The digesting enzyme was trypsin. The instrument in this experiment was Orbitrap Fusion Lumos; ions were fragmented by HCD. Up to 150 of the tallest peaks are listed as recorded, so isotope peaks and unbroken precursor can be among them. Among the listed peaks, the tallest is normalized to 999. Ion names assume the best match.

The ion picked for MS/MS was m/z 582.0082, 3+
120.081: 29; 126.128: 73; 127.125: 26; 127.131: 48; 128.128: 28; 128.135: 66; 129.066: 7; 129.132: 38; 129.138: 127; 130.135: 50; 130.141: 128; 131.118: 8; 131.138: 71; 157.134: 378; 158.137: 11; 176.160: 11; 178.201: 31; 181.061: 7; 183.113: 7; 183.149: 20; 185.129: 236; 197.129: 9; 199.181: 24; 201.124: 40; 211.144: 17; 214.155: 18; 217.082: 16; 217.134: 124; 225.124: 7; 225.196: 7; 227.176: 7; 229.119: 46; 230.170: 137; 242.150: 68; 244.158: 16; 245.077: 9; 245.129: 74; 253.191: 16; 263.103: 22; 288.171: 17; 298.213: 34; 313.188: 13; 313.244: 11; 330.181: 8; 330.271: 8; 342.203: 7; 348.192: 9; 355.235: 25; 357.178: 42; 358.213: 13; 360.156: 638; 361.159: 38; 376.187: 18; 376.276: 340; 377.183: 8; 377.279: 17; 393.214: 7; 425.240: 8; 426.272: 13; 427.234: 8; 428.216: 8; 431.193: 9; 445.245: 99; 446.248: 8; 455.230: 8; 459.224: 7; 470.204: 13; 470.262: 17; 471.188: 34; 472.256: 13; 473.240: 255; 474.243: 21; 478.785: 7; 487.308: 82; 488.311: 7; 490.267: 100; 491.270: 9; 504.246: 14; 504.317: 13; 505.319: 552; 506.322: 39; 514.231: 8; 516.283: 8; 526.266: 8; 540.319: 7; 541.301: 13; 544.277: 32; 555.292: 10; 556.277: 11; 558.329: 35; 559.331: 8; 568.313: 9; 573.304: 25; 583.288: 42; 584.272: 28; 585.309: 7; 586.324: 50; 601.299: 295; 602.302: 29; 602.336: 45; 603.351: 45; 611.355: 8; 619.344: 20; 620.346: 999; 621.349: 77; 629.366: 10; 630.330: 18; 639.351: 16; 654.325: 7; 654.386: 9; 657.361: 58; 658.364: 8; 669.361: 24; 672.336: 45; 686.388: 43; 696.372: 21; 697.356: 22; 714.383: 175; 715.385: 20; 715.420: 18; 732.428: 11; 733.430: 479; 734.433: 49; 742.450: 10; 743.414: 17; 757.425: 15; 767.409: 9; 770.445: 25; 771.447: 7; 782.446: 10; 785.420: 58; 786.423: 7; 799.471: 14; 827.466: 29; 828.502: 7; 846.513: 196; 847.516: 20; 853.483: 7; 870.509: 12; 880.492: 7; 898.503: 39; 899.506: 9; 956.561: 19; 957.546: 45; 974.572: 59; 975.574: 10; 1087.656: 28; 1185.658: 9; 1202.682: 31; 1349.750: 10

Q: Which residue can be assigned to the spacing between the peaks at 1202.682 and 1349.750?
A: The observed gap, 147.068, agrees with the residue mass of phenylalanine (F), 147.068.

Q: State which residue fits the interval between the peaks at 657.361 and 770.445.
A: The two peaks differ by 113.084; this matches leucine or isoleucine (L/I), residue mass 113.084.

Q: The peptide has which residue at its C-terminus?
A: K = lysine.

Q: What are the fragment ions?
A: 620.346 (y3), 360.156 (internal-PFD), 505.319 (y2), 733.430 (y4), 157.134 (a2), 376.276 (y1), 601.299 (internal-PFDLQ), 473.240 (internal-LPFD), 185.129 (b2), 846.513 (y5), 714.383 (internal-PFDLQI), 230.170 (whole tag), 130.141 (reporter ion), 129.138 (reporter ion), 217.134 (internal-PF-CO), 487.308 (y2-H2O), 621.349 (y3 iso1), 245.129 (internal-PF), 126.128 (reporter ion), 131.138 (reporter ion), 242.150 (internal-LQ), 128.135 (reporter ion), 974.572 (y6), 657.361 (b6), 130.135 (reporter ion), 734.433 (y4 iso1), 127.131 (reporter ion), 229.119 (internal-DL), 602.336 (y3-H2O), 957.546 (y6-NH3), 357.178 (internal-DLQ), 201.124 (internal-DL-CO), 898.503 (b8), 506.322 (y2 iso1), 361.159 (internal-PFD iso1), 129.132 (reporter ion), 558.329 (y12³⁺), 298.213 (b3), 1202.682 (y8), 602.302 (internal-PFDLQ iso1), 120.081 (immonium F), 128.128 (reporter ion), 1087.656 (y7), 127.125 (reporter ion), 770.445 (b7), 355.235 (internal-LQI), 199.181 (internal-IL-CO), 263.103 (internal-FD), 474.243 (internal-LPFD iso1), 847.516 (y5 iso1), 715.385 (internal-PFDLQI iso1), 183.149 (internal-LP-CO), 956.561 (y6-H2O), 376.187 (internal-FDL), 715.420 (y4-H2O), 214.155 (internal-LQ-CO), 211.144 (internal-LP), 470.262 (internal-DLQI), 377.279 (y1 iso1), 217.082 (internal-DE-CO), 639.351 (b6-H2O), 244.158 (y2-H2O²⁺), 504.246 (internal-FDLQ), 358.213 (y4-H2O²⁺), 870.509 (a8), 158.137 (a2 iso1), 629.366 (a6), 975.574 (y6 iso1), 1349.750 (y9), 742.450 (a7), 245.077 (internal-DE), 899.506 (b8 iso1), 1185.658 (y8-NH3), 658.364 (b6 iso1), 478.785 (y6-H2O²⁺), 227.176 (internal-IL), 828.502 (y5-H2O), 880.492 (b8-H2O), 342.203 (internal-IID), 488.311 (y2-H2O iso1), 771.447 (b7 iso1)

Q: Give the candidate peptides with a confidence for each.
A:
1. AILPFDLQIIDEK[TMT6plex], 0.99